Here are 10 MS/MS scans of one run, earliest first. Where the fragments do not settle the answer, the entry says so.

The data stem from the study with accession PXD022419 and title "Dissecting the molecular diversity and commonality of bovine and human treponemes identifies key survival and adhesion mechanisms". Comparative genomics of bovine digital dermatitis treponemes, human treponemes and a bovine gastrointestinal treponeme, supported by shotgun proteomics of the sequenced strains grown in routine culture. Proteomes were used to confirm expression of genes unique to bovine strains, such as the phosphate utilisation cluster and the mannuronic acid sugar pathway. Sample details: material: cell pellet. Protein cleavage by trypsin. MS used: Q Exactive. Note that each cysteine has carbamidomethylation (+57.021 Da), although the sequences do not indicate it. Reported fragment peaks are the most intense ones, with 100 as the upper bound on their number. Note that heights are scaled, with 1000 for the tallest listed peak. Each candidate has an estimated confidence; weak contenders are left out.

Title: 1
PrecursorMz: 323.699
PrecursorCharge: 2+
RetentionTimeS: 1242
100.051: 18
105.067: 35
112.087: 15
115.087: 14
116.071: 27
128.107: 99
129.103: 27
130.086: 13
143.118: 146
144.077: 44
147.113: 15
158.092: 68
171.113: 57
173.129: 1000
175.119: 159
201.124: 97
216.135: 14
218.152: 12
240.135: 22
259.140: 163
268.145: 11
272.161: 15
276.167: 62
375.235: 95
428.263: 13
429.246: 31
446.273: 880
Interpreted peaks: none made
Best match: no peptide assigned

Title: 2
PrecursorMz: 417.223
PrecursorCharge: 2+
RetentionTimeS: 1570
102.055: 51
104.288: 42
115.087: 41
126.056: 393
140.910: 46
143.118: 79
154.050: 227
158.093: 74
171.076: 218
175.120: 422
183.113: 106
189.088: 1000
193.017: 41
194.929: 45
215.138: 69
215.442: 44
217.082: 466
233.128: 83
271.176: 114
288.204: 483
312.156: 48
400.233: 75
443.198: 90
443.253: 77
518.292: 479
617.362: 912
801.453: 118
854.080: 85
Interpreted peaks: 175.120 y1 +R; 288.204 y2 +L; 518.292 y4 +TE; 617.362 y5 +V; 217.082 b2 +SE; 158.093 y1-NH3; 271.176 y2-NH3; 189.088 a2; 443.253 VTEL internal; 102.055 E immonium
Best match: SEVTELR - 60% or something else - 40%

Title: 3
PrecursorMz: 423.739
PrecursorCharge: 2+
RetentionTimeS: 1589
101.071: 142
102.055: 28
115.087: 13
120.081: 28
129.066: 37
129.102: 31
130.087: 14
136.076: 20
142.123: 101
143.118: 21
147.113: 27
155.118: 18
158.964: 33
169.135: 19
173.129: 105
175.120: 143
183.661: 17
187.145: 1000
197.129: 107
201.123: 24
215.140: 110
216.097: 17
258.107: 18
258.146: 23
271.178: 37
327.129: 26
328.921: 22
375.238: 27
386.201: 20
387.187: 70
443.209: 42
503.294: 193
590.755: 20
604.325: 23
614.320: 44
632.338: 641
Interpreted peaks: 175.120 y1 +R; 375.238 y3 +SI; 503.294 y5 +GA; 632.338 y6 +E; 215.140 b2 +TI; 271.178 y2-NH3; 197.129 b2-H2O; 187.145 a2; 101.071 GA-CO internal; 129.066 GA internal; 173.129 SI-CO internal; 201.123 SI internal; 216.097 GAS internal; 102.055 E immonium
Best match: TIEGASIR - 70% or something else - 30%

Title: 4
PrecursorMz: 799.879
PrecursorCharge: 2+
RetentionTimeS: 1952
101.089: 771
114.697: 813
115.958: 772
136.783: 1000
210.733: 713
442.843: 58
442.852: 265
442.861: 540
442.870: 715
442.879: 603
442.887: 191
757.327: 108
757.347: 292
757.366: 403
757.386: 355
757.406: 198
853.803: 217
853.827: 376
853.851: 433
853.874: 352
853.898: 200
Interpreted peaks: none made
Best match: not identified

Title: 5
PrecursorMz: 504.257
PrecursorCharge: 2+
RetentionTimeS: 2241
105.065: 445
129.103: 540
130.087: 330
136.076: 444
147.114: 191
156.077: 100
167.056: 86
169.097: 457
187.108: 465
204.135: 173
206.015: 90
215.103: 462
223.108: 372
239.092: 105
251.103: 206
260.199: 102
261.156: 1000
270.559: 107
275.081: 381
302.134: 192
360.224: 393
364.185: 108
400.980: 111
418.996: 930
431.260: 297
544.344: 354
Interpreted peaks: 147.114 y1 +K; 204.135 y2 +G; 261.156 b2 +IF; 360.224 b3 +V; 431.260 b4 +A; 129.103 y1-H2O; 130.087 y1-NH3; 187.108 y2-NH3
Best match: IFVAEDEGK - 70% or something else - 30%

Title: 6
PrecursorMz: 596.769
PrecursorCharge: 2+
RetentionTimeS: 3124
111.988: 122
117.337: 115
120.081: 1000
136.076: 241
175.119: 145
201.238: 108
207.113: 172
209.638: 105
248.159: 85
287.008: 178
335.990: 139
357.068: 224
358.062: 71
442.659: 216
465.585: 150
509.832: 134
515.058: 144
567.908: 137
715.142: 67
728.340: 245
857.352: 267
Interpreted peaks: 175.119 y1 +R; 728.340 y5; 120.081 F immonium; 136.076 Y immonium
Best match: TSFENYFER - 60% or something else - 40%

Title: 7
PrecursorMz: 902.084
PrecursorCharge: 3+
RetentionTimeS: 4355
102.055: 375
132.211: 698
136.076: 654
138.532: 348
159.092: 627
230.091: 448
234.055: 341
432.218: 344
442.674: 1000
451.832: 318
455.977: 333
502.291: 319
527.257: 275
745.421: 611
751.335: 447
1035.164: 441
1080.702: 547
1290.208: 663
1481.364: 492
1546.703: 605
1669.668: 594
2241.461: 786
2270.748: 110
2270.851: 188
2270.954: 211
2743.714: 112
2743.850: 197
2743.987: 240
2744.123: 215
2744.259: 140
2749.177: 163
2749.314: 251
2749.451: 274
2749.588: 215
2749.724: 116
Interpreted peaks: none made
Best match: none found

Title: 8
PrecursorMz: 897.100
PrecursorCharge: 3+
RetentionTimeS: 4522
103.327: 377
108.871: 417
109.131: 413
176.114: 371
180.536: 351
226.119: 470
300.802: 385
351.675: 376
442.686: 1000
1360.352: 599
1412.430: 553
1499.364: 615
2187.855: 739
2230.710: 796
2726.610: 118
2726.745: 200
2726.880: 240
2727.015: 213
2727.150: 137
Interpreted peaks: none made
Best match: no confident match

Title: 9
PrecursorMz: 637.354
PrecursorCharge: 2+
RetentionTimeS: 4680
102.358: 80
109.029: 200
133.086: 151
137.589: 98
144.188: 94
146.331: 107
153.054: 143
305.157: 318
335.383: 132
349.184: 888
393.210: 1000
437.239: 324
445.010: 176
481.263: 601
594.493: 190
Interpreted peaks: none made
Best match: no confident match

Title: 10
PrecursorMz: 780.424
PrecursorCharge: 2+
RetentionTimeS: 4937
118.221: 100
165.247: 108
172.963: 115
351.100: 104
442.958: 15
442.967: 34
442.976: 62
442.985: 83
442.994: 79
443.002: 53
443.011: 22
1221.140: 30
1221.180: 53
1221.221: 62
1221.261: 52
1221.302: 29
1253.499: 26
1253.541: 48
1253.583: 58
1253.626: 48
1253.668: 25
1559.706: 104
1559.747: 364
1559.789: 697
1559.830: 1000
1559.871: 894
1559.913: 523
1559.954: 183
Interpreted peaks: none made
Best match: unidentified